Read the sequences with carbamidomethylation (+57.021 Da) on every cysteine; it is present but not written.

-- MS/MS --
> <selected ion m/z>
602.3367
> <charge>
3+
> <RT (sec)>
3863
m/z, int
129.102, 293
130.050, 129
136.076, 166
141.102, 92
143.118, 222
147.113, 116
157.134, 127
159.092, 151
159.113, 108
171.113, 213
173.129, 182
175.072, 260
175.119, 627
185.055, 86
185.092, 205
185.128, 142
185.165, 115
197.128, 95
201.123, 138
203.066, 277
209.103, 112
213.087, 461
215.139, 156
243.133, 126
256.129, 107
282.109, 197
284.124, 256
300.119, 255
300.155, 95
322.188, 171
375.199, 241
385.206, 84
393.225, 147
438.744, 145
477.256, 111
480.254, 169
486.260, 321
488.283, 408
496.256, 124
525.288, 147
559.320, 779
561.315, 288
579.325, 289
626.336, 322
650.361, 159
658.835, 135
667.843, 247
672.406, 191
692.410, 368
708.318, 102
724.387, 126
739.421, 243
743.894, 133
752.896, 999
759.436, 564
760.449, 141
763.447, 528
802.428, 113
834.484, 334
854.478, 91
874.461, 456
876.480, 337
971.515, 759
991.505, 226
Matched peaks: y1 at 175.119; y3 at 375.199; y4 at 488.283; y5 at 559.320; y6 at 672.406; y7 at 759.436; y8 at 874.461; y9 at 971.515; y9²⁺ at 486.260; b2 at 185.128; b3 at 322.188; b4 at 393.225; b5 at 480.254; b6 at 579.325; b7 at 692.410; b8 at 763.447; b9 at 834.484; y9-H2O²⁺ at 477.256; y16-NH3²⁺ at 802.428; b6-H2O at 561.315; b14-H2O²⁺ at 650.361; a2 at 157.134; int(SL-CO) at 173.129; int(DS-CO) at 175.072; int(DS-H2O) at 185.055; int(PD-CO) at 185.092; int(SL) at 201.123; int(DS) at 203.066; int(HA) at 209.103; int(PD) at 213.087; int(PDS-H2O) at 282.109; int(APD) at 284.124; int(PDS) at 300.119; int(ALAE) at 385.206
Interpretation: ALHASVLAAPDSLALAER 0.99
Precursor mass error: +2.2 ppm | Cleavages seen: 15 of 17 | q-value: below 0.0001

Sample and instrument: The sample originates from Myxococcus xanthus DK 1622. Sample details: strain: DK1622 derivative. Digest: trypsin. Mass spectrometer: Q Exactive.